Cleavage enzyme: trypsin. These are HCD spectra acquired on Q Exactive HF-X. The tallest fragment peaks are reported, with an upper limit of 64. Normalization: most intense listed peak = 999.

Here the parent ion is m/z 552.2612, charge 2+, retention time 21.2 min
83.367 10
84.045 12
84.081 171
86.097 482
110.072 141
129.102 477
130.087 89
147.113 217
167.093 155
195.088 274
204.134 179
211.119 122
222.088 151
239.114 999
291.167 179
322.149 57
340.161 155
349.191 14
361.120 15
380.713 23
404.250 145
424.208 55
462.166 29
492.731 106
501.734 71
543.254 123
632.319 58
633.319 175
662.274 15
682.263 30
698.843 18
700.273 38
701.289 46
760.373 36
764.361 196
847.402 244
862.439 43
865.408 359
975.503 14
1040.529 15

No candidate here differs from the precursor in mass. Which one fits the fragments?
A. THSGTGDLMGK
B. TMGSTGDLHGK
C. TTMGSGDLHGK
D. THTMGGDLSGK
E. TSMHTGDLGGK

Answer: D
Matched b and y ion counts: 5 for A, 3 for B, 3 for C, 11 for D and 3 for E.

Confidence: confident
Peak annotations: y(1) = 147.113; y(2) = 204.134; y(3) = 291.167; y(4) = 404.250; y(7) = 633.319; y(8) = 764.361; y(9) = 865.408; y(10)^2+ = 501.734; b(2) = 239.114; b(3) = 340.161; b(7) = 700.273; y(1)-18 = 129.102; y(1)-17 = 130.087; y(9)-18 = 847.402; y(10)-18^2+ = 492.731; b(3)-18 = 322.149; b(7)-18 = 682.263; a(2) = 211.119; parent-18^2+ = 543.254; MGGD internal = 361.120; imm(K-17) = 84.081; imm(L/I) = 86.097; imm(H) = 110.072